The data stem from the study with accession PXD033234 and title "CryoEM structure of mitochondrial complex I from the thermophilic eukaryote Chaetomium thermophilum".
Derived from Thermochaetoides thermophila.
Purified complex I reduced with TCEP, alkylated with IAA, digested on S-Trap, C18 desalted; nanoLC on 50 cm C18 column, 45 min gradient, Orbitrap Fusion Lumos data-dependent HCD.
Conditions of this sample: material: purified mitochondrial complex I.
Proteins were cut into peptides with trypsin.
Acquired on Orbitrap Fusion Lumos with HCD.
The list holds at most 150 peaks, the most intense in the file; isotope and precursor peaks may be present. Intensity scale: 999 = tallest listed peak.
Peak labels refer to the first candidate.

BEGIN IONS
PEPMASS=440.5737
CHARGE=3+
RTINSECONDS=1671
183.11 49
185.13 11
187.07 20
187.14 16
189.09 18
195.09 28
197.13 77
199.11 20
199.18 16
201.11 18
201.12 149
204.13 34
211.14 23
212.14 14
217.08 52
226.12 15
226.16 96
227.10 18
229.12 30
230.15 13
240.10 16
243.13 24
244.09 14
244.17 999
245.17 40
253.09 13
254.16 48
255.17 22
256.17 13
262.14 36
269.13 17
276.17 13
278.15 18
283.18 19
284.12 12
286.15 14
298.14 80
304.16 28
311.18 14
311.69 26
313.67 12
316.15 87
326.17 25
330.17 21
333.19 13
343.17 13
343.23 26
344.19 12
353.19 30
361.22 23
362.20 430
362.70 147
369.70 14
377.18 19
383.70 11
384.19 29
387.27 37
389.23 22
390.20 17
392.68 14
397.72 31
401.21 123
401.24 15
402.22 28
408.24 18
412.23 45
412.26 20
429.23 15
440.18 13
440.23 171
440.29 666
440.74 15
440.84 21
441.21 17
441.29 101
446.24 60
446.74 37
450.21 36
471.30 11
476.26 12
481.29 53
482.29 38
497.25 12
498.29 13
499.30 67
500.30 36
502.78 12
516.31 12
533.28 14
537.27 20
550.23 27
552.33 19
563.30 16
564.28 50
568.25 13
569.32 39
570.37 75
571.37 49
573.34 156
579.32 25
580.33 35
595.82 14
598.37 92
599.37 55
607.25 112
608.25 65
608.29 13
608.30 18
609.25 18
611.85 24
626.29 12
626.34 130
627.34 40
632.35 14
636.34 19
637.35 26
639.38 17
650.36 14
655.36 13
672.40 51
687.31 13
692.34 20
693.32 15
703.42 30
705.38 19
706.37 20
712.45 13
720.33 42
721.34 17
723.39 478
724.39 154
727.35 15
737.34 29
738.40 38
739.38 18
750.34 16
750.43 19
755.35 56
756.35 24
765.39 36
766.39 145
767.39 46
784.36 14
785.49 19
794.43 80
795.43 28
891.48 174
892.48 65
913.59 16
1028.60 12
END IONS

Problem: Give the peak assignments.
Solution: 569.32 [y5], 626.34 [y6], 313.67 [y6++], 723.39 [y7], 362.20 [y7++], 794.43 [y8], 397.72 [y8++], 891.48 [y9], 446.24 [y9++], 502.78 [y10++], 201.12 [b2], 316.15 [b3], 429.23 [b4], 408.24 [y3-NH3], 705.38 [y7-H2O], 706.37 [y7-NH3], 353.19 [y7-H2O++], 183.11 [b2-H2O], 298.14 [b3-H2O], 401.24 [a4], 226.12 [internal APG], 326.17 [internal DLP], 330.17 [internal TDL], 362.70 [y7++ 13C], 446.74 [y9++ 13C], 627.34 [y6 13C], 724.39 [y7 13C], 795.43 [y8 13C], 892.48 [y9 13C]

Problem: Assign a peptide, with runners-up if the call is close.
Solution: VTDLPAPGSGHIR (99%)
Likely also present: VGHDKLVGEVIR, 3+, precursor 441.26. Ions: 387.27 [y3], 516.31 [y4], 537.27 [b5], 573.34 [y5], 650.36 [b6], 672.40 [y6], 785.49 [y7], 913.59 [y8], 1028.60 [y9]